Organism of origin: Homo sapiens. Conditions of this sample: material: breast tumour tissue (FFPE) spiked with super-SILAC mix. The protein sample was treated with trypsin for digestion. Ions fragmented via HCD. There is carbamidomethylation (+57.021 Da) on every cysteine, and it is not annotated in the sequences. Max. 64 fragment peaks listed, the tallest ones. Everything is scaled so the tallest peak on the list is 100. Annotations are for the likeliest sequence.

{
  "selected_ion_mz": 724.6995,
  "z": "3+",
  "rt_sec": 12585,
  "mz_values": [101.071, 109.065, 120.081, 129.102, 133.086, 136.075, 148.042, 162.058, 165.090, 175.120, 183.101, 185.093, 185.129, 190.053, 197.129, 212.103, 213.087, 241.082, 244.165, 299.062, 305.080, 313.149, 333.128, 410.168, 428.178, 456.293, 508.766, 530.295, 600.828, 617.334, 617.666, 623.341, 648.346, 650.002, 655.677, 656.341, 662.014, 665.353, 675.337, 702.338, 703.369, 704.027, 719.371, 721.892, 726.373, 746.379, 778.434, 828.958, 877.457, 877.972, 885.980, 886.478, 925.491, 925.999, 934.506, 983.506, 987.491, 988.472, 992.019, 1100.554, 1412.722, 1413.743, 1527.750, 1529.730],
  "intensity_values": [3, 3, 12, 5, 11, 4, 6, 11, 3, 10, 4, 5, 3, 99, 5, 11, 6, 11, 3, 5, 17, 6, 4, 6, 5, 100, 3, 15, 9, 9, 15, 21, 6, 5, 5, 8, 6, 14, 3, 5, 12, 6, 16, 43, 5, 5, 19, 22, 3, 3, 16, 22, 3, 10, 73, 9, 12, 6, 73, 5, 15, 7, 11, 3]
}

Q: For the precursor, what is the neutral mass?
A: Evaluating 3 × (m/z − 1.00728) gives 2171.077 Da.

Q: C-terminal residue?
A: R (arginine).

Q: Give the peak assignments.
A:
| m/z | ion |
|---|---|
| 175.12 | y1 |
| 456.29 | y4 |
| 508.77 | y9^2 |
| 600.83 | y11^2 |
| 665.35 | y12^2 |
| 721.89 | y13^2 |
| 778.43 | y14^2 |
| 828.96 | y15^2 |
| 885.98 | y16^2 |
| 934.51 | y17^2 |
| 623.34 | y17^3 |
| 992.02 | y18^2 |
| 190.05 | b1 |
| 305.08 | b2 |
| 656.34 | y12-H2O^2 |
| 926.00 | y17-NH3^2 |
| 983.51 | y18-NH3^2 |
| 241.08 | b2-CH4SO |
| 162.06 | a1 |
| 703.37 | p-CH4SO^3 |
| 185.09 | int. DP-CO |
| 185.13 | int. AL |
| 212.10 | int. PN |
| 213.09 | int. DP |
| 313.15 | int. PNT |
| 428.18 | int. DPNT |
| 886.48 | y16^2 isotope |

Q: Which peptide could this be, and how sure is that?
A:
  (ac)-M(ox)DPNTIIEALRGTMDPALR | confident, 99%